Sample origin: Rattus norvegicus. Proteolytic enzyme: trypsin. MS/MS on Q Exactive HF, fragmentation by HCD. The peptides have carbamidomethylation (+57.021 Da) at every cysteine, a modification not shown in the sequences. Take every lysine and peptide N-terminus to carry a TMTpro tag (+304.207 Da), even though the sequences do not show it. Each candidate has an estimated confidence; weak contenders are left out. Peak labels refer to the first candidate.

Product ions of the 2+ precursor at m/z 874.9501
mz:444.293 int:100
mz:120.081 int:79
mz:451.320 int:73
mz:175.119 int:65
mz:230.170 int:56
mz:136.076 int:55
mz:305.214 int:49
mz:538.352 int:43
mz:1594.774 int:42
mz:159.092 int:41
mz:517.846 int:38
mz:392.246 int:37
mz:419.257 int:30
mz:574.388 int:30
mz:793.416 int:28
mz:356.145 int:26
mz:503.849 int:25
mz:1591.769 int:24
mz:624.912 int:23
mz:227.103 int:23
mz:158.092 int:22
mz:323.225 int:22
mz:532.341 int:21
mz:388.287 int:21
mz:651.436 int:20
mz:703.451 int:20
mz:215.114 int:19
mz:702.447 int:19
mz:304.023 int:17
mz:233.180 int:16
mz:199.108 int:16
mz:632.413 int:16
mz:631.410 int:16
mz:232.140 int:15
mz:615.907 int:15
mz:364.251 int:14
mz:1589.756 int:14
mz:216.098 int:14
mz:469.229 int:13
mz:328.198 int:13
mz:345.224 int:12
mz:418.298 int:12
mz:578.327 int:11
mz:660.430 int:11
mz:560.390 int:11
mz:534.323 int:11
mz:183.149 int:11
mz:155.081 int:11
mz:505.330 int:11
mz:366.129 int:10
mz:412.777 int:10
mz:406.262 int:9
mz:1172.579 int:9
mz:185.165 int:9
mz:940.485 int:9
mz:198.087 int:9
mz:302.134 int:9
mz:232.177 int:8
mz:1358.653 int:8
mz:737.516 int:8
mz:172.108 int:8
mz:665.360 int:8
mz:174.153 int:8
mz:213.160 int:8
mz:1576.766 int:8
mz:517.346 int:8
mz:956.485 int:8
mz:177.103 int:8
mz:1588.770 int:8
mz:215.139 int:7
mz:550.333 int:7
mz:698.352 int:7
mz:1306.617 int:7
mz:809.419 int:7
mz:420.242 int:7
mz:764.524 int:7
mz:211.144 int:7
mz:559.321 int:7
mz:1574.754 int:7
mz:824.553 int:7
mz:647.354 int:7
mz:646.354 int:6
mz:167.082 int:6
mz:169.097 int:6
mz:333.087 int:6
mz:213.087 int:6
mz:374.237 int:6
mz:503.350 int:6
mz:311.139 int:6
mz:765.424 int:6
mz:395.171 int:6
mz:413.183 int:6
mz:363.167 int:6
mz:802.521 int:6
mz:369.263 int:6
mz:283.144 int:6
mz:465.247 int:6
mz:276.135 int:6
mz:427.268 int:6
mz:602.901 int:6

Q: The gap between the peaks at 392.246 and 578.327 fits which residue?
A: The gap comes to 186.081. The residue that fits is tryptophan (W), residue mass 186.079.

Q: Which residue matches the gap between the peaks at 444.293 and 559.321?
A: A gap of 115.028 fits aspartate (D), residue mass 115.027.

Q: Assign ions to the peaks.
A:
mz,ion
175.12,y_1
232.14,y_2
345.22,y_3
444.29,y_4
559.32,y_5
646.35,y_6
809.42,y_7
956.49,y_8
392.25,b_1
578.33,b_2
665.36,b_3
793.42,b_4
940.49,b_5
158.09,y_1-NH3
215.11,y_2-NH3
328.20,y_3-NH3
427.27,y_4-NH3
647.35,b_3-H2O
1172.58,b_7-H2O
364.25,a_1
550.33,a_2
765.42,a_4
302.13,int. SDV
363.17,int. SQF
366.13,int. YSD
120.08,immonium F
136.08,immonium Y
159.09,immonium W
305.21,whole tag

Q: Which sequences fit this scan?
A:
- SWSQFYSDVLGR [very strong, 99%]